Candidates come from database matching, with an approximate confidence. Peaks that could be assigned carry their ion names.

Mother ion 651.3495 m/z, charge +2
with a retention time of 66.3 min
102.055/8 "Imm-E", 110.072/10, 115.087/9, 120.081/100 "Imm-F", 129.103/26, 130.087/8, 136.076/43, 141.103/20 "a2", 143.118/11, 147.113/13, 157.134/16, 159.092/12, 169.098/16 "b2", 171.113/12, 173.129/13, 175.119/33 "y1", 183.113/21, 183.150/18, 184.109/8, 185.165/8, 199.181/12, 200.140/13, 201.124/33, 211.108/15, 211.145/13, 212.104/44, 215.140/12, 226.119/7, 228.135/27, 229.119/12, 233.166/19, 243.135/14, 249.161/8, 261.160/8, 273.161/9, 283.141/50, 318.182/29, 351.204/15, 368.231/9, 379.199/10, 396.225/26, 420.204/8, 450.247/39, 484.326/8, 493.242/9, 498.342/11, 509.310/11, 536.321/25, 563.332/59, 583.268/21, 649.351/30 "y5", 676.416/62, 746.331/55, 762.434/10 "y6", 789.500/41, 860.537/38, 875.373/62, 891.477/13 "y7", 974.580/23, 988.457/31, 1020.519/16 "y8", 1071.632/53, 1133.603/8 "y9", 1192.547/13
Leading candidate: APLEELPMFVR
Match probability: 99%
Mods: none; Elemental formula: C60H96N14O16S; Precursor mass error: -0.4 ppm; Share of listed intensity explained: 18%; Bond coverage: 6 of 10; Observed mass: 1300.684 Da
Probably co-isolated: INPNALIIGFAR (2+), giving 228.135 b2, 450.247 y4, 563.332 y5, 676.416 y6, 789.500 y7, 860.537 y8, 974.580 y9, 1071.632 y10

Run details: Recorded for this sample: organism: mouse cecal microbiota; treatment: 100% U-13C glucose labelling; medium: deoxygenated M9 medium with 0.3 g/L sodium thioglycolate; setting: anaerobic incubation. Enzymatic digestion was performed using trypsin. Instrument used: Orbitrap Fusion Lumos. Fragmentation used: HCD.